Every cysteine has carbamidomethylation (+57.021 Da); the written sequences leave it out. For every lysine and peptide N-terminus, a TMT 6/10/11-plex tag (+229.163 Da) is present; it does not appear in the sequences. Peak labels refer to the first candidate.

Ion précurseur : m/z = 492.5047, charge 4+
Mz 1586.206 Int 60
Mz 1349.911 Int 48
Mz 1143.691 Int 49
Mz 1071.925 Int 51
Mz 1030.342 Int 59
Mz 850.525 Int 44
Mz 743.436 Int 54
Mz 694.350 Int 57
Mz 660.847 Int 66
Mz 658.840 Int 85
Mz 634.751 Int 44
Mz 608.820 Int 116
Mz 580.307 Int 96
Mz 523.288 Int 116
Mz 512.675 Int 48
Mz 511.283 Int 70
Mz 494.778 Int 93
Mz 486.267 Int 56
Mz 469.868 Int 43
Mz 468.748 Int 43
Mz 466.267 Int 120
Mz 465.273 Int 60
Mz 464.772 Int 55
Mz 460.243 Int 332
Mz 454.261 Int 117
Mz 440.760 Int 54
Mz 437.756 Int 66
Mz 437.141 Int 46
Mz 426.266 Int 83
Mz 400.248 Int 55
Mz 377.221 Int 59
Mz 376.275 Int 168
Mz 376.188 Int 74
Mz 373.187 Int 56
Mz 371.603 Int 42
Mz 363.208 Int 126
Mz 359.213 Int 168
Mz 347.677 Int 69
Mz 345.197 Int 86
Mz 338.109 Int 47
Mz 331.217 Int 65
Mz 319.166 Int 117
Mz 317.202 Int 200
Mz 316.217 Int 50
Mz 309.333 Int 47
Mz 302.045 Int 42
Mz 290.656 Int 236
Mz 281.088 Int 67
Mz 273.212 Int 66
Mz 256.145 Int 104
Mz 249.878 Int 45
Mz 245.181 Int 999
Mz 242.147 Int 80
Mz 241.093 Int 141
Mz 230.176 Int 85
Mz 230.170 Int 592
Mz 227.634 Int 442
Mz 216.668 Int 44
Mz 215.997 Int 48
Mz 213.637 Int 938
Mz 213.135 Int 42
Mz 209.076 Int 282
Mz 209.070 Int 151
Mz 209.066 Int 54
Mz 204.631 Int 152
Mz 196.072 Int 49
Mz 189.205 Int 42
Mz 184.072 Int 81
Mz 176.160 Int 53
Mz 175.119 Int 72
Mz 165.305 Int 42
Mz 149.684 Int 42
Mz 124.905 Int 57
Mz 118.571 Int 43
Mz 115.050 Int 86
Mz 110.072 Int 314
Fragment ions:
imm(H): 110.072
internal GS[Dehydrated]G: 184.072
b2^2: 227.634
whole tag: 230.170
internal GS[Dehydrated]GG: 241.093
b3^2: 256.145
b4^2: 290.656
b1: 317.202
b5^2: 319.166
b6^2: 347.677
b7^2: 376.188
y1: 376.275
a2: 426.266
y7^2: 437.756
b2: 454.261
y8^2: 466.267
y9-NH3^2: 486.267
y9^2: 494.778
b3: 511.283
y10^2: 523.288
b4: 580.307
y13^2: 608.820
b6: 694.350
y5-NH3: 743.436
Candidate: SHGS[Dehydrated]GGGGGGGGGGGGGNRK (confidence 90%)
Elemental formula: C72[13C]8H129N29[15N]2O27 | Monoisotopic mass: 1965.9883 Da | Error: +0.7 ppm | Explained intensity: 39% | Protein match: Putative ATP-dependent RNA helicase DHX57 (DHX57, Q6P158) | Residues: 33-52 | Protein's organism: Homo sapiens | Measured neutral mass: 1965.990 Da | Order taken from the database: G14-R19

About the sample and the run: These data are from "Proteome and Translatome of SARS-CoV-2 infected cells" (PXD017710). The sample is from Homo sapiens. Experimental condition: run type: fraction series; material: cells; fraction: 7. Digest: trypsin. Run on Q Exactive HF, fragmented with HCD.